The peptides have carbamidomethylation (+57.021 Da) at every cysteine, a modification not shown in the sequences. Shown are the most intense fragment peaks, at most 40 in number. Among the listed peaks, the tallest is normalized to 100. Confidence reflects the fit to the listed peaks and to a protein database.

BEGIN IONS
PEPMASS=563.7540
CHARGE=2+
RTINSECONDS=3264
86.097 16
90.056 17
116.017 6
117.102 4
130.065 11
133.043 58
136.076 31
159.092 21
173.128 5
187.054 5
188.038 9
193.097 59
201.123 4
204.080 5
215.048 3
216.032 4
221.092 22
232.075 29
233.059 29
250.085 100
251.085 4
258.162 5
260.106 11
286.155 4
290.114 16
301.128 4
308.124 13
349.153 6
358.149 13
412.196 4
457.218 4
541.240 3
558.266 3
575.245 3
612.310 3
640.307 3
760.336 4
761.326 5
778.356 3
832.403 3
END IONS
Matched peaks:
  90.056 y1
  250.085 y2
  349.153 y3
  221.092 b2
  308.124 b3
  778.356 b7
  232.075 y2-H2O
  290.114 b3-H2O
  575.245 b6-NH3
  760.336 b7-H2O
  761.326 b7-NH3
  193.097 a2
  173.128 int(SL-CO)
  201.123 int(SL)
  258.162 int(WV-CO)
  260.106 int(VC)
  286.155 int(WV)
  301.128 int(NW)
  358.149 int(GNW)
  457.218 int(GNWV)
  86.097 imm. L/I
  133.043 imm. C(cam)
  136.076 imm. Y
  159.092 imm. W
Putative peptide: GYSLGNWVCA 0.99
Modified residues: only the fixed ones | Molecular formula: C50H71N13O15S | Monoisotopic mass: 1125.4913 Da | Cleavages seen: 5 of 9 | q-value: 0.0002 | Organism: Gallus gallus | Neutral mass: 1125.493 Da

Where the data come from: The sample comes from Caulobacter vibrioides. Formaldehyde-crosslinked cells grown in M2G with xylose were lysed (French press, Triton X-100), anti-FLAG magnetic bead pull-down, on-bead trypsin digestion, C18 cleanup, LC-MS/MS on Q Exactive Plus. Sample details: strain: NA1000 derivative; material: cells; extract: anti-FLAG co-immunoprecipitation after formaldehyde crosslinking. The digest was prepared with trypsin. Spectra from Q Exactive Plus, fragmentation method HCD.